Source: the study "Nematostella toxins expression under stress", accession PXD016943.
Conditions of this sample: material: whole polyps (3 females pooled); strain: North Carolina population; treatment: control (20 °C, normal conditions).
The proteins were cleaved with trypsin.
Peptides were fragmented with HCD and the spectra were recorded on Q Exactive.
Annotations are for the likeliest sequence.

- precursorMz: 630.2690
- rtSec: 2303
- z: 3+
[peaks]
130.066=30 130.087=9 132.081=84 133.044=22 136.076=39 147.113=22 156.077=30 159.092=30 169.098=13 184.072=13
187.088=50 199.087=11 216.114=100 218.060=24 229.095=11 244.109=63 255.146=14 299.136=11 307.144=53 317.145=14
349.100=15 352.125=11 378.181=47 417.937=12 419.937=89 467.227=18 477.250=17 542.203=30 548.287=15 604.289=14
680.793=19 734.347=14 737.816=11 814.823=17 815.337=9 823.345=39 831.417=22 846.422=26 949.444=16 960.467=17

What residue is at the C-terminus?
K = lysine.

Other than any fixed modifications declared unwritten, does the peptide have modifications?
Yes, report carbamidomethylation on C7 and carbamidomethylation on C17.

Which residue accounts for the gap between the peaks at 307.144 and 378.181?
Peak-to-peak difference 71.037; matches alanine (A), residue mass 71.037.

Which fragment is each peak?
147.11: y1 | 307.14: y2 | 378.18: y3 | 477.25: y4 | 548.29: y5 | 734.35: y7 | 949.44: y9 | 680.79: y13^2+ | 737.82: y14^2+ | 823.35: y16^2+ | 244.11: b2 | 130.09: y1-NH3 | 216.11: a2 | 218.06: int(GC[Carbamidomethyl]) | 229.10: int(NN) | 133.04: imm(C(cam)) | 159.09: imm(W)

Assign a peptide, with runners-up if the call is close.
GWGNNGC[Carbamidomethyl]GHSQDAAVAC[Carbamidomethyl]K
Probability: 99%

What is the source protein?
SRCR domain-containing protein (NEMVEDRAFT_v1g94840, A7RVH2), residues 86 to 103.